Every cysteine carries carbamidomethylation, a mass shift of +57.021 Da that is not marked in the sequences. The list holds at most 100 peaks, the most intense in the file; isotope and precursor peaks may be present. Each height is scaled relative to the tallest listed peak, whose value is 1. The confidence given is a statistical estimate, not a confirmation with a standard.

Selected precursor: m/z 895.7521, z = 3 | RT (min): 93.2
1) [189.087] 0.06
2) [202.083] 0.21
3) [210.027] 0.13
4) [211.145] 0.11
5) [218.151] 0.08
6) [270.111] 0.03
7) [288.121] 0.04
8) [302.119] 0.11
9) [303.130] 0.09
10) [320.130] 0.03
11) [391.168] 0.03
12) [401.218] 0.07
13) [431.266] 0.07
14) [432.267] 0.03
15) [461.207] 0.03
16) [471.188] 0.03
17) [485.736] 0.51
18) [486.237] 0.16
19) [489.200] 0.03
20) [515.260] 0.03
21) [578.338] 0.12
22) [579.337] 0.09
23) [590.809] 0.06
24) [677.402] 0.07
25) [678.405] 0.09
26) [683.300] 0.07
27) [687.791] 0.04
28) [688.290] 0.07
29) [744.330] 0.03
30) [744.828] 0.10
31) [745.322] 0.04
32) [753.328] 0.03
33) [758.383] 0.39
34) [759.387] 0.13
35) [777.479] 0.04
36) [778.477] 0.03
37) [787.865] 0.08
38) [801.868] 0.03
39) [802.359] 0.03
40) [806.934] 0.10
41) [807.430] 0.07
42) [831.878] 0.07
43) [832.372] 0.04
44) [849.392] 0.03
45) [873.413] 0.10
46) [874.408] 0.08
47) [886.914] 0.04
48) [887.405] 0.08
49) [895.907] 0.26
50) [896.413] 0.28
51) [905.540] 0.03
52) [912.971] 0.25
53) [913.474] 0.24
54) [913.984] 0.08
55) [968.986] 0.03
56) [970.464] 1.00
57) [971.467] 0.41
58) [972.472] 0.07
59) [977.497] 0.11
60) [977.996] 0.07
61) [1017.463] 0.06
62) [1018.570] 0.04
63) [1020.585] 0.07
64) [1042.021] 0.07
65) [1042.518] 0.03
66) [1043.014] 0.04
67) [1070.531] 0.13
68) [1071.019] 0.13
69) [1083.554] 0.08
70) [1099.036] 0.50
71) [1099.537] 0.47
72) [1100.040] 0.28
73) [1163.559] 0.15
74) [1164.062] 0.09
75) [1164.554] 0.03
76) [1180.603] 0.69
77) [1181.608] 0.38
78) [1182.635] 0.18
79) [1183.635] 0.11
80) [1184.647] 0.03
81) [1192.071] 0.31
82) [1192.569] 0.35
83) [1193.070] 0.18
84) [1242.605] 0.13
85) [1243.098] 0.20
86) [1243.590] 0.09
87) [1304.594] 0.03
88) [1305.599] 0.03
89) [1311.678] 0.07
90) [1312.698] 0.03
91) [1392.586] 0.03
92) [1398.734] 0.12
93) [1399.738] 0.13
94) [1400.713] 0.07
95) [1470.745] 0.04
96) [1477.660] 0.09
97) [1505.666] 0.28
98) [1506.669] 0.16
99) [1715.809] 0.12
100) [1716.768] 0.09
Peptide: SNTGEGGEEPDRYLPLPDGSVNPER
Posterior probability: 0.99
Other candidates: n/a
Modified residues: none
Molecular formula: C112H173N33O44
Intensity explained: 75%
Backbone bonds with an ion: 17 of 24
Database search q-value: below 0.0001
Residues the ladder does not order: S1-N2, P10-D11, R12-Y13, G19-V21, P23-R25
Ion assignments: 202.083 [b2]; 211.145 [int(LP)]; 270.111 [int(PDG)]; 288.121 [int(TGE)]; 303.130 [b3]; 401.218 [y3]; 461.207 [a5]; 471.188 [b5-18]; 485.736 [y9^2+]; 486.237 [y9^2+ M+1]; 489.200 [b5]; 515.260 [y4]; 590.809 [y11^2+]; 687.791 [b13-18^2+]; 688.290 [b13-17^2+]; 744.330 [b14-18^2+]; 744.828 [b14-17^2+]; 753.328 [b14^2+]; 758.383 [y7]; 759.387 [y7 M+1]; 801.868 [b15^2+]; 806.934 [y14^2+]; 807.430 [y14^2+ M+1]; 849.392 [b16-18^2+]; 873.413 [y8]; 912.971 [y16^2+]; 913.474 [y16^2+ M+1]; 913.984 [y16^2+ M+2]; 968.986 [y17-17^2+]; 970.464 [y9]; 971.467 [y9 M+1]; 972.472 [y9 M+2]; 977.497 [y17^2+]; 977.996 [y17^2+ M+1]; 1042.021 [y18^2+]; 1042.518 [y18^2+ M+1]; 1043.014 [y18^2+ M+2]; 1070.531 [y19^2+]; 1083.554 [y10]; 1099.036 [y20^2+]; 1099.537 [y20^2+ M+1]; 1100.040 [y20^2+ M+2]; 1163.559 [y21^2+]; 1164.062 [y21^2+ M+1]; 1164.554 [y21^2+ M+2]; 1180.603 [y11]; 1181.608 [y11 M+1]; 1192.071 [y22^2+]; 1192.569 [y22^2+ M+1]; 1193.070 [y22^2+ M+2]; 1242.605 [y23^2+]; 1243.098 [y23^2+ M+1]; 1243.590 [y23^2+ M+2]; 1392.586 [b13]; 1477.660 [a14]; 1505.666 [b14]; 1506.669 [b14 M+1]; 1715.809 [b16]
Likely interfering peptide: STMASEYNQVVFNVAK/2 at m/z 894.43, with 189.087 [b2]; 218.151 [y2]; 320.130 [b3]; 391.168 [b4]; 431.266 [y4]; 578.338 [y5]; 677.402 [y6]; 1018.570 [y9]

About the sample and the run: The peptides result from digestion with trypsin. Analysis was carried out on Q Exactive.